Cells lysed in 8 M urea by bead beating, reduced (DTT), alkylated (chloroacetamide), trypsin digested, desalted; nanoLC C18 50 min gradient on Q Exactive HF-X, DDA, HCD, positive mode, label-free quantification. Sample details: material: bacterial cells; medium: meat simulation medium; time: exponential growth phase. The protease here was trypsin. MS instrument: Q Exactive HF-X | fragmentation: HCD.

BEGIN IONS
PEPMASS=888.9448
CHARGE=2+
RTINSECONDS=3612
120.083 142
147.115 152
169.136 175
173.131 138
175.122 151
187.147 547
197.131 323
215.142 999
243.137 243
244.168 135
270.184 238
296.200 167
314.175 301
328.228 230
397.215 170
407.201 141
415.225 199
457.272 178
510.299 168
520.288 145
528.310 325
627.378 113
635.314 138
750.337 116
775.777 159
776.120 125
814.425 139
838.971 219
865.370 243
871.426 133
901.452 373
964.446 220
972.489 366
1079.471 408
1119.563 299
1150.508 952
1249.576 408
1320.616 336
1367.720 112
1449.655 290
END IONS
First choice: TLIEAVADVDDDLMEK, 99%
Calculated monoisotopic mass: 1775.8499 Da
Share of listed intensity explained: 67%
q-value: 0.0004
Termini: one end was not made by the enzyme
Order taken from the database: T1-L2, M14-E15
Assigned peaks:
  215.142 b2
  1150.508 y10
  187.147 a2
  1249.576 y11
  1079.471 y9
  1320.616 y12
  528.310 b5
  197.131 b2-H2O
  314.175 internal-IEA
  1449.655 y13
  865.370 y7
  243.137 internal-IE
  328.228 b3
  964.446 y8
  457.272 b4
  510.299 b5-H2O
  147.115 y1
  520.288 y4
  407.201 y3
  635.314 y5
  750.337 y6
  627.378 b6